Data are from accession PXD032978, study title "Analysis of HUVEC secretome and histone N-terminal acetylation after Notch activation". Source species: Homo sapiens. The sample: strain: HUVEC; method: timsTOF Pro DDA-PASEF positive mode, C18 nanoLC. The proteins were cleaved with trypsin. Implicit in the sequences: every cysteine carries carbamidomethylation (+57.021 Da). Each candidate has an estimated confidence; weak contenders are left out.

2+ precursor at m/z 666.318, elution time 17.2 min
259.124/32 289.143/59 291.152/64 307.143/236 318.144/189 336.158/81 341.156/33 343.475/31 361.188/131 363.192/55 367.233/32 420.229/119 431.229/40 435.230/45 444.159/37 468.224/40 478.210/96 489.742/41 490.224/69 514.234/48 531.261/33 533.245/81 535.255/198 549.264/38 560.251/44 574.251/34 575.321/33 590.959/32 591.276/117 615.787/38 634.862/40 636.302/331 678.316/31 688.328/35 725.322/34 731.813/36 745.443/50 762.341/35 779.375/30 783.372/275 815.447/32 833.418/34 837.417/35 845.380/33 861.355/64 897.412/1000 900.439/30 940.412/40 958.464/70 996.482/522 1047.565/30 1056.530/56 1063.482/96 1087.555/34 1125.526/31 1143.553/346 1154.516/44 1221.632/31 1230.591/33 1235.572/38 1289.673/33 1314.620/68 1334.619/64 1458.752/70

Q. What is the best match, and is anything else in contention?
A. TSFVNFTDICK [99%]

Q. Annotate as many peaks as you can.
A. y2 307.14, b3-H2O 318.14, b3 336.16, int FVN 361.19, y3 420.23, b4 435.23, y8-H2O 2+ 489.74, y8-NH3 2+ 490.22, b5-H2O 531.26, y4 535.26, b5 549.26, y10 2+ 615.79, y5 636.30, b6-H2O 678.32, b7-H2O 779.38, y6 783.37, y7 897.41, y8 996.48, y9-H2O 1125.53, y9 1143.55, y10 1230.59